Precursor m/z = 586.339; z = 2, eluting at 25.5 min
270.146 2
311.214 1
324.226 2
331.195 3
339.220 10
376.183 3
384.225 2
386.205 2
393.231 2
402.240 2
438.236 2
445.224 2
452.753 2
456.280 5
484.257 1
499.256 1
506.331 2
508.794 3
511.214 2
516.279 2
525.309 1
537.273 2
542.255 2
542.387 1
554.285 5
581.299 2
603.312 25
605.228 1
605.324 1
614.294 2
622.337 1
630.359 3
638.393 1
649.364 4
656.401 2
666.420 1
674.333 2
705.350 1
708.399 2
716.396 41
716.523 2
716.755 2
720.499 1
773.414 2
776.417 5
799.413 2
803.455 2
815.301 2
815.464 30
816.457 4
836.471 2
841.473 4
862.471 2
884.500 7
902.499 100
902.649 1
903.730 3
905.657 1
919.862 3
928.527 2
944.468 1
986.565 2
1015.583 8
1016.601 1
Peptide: GVISVLSNASPK
Estimated probability: 0.99
Formula: C51H90N14O17
Calculated monoisotopic mass: 1170.6608 Da
Explained intensity: 67%
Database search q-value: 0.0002
Organism: Phytophthora nicotianae
Annotated peaks: y9 (902.50), y7 (716.40), y8 (815.46), y6 (603.31), y10 (1015.58), b5 (456.28), b9 (841.47), y3 (331.20), y5 (516.28), b7 (656.40), int(LSNA) (386.21), y4 (402.24), y4-H2O (384.23), b7-H2O (638.39), y5-NH3 (499.26)

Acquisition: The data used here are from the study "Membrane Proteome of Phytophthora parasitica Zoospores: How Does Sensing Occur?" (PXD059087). The sample originates from Phytophthora nicotianae. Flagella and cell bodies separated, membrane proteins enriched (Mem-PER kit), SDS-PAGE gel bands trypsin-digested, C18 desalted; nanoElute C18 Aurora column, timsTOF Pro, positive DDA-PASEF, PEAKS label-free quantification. Recorded for this sample: material: zoospore flagella membrane fraction; time: zoospore stage; medium: V8 liquid medium, then 2% water agar for 7 days, zoospores released in water; extract: membrane-enriched (Mem-PER), SDS-PAGE gel band in-gel tryptic digest. Enzyme used for proteolysis: trypsin. Data were collected on timsTOF Pro.